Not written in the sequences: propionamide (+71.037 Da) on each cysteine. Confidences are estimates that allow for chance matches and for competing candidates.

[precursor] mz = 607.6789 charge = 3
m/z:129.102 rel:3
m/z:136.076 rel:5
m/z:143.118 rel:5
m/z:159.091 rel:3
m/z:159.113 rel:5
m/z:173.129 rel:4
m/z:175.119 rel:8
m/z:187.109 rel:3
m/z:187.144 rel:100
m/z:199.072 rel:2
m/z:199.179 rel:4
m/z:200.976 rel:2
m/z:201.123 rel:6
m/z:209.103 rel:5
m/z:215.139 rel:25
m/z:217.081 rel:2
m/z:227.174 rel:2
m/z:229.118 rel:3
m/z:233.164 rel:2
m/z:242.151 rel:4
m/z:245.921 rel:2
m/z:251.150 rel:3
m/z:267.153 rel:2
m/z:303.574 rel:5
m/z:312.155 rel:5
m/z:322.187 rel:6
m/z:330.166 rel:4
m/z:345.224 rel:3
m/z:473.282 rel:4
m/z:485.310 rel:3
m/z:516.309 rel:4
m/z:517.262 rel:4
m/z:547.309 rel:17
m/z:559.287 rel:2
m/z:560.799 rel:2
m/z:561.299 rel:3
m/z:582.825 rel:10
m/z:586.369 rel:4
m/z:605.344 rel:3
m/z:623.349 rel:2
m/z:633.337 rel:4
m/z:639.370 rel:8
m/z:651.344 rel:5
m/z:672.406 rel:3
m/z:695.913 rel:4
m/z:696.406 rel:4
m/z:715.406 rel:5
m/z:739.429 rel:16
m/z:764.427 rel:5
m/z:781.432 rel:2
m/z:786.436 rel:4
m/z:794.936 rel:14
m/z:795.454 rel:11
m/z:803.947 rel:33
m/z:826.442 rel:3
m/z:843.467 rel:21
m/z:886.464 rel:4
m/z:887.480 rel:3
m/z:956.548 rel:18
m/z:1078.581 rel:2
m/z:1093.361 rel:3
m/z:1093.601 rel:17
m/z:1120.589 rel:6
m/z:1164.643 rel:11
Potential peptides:
1) TLESLLAHIQELQGLR (99%)
Modifications: none; Calculated mass: 1820.0156 Da; Intensity explained: 75%; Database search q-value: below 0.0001; Protein: Ubiquitin like modifier activating enzyme 7 (UBA7, F6Q4D3); Species: Bos taurus
Peak identities:
m/z 173.13: internal SL-CO
m/z 175.12: y1
m/z 187.14: a2
m/z 199.07: internal ES-H2O
m/z 199.18: internal LL-CO
m/z 201.12: internal SL
m/z 209.10: internal AH
m/z 215.14: b2
m/z 217.08: internal ES
m/z 227.17: internal LL
m/z 242.15: internal IQ
m/z 251.15: internal HI
m/z 312.16: internal LES-H2O
m/z 322.19: internal LAH
m/z 330.17: internal LES
m/z 345.22: y3
m/z 473.28: y4
m/z 547.31: y9++
m/z 582.83: y10++
m/z 586.37: y5
m/z 639.37: y11++
m/z 695.91: y12++
m/z 715.41: y6
m/z 739.43: y13++
m/z 794.94: y14-H2O++
m/z 803.95: y14++
m/z 826.44: y7-NH3
m/z 843.47: y7
m/z 956.55: y8
m/z 1093.60: y9
m/z 1164.64: y10

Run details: The sample material stems from Bos taurus. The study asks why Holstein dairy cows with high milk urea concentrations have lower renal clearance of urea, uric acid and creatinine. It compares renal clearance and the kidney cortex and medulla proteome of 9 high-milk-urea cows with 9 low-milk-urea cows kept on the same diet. Conditions of this sample: strain: German Holstein; material: kidney cortex and medulla; medium: total mixed ration, 15% crude protein. Proteins were cut into peptides with trypsin. The experiment used Q Exactive HF as its mass spectrometer.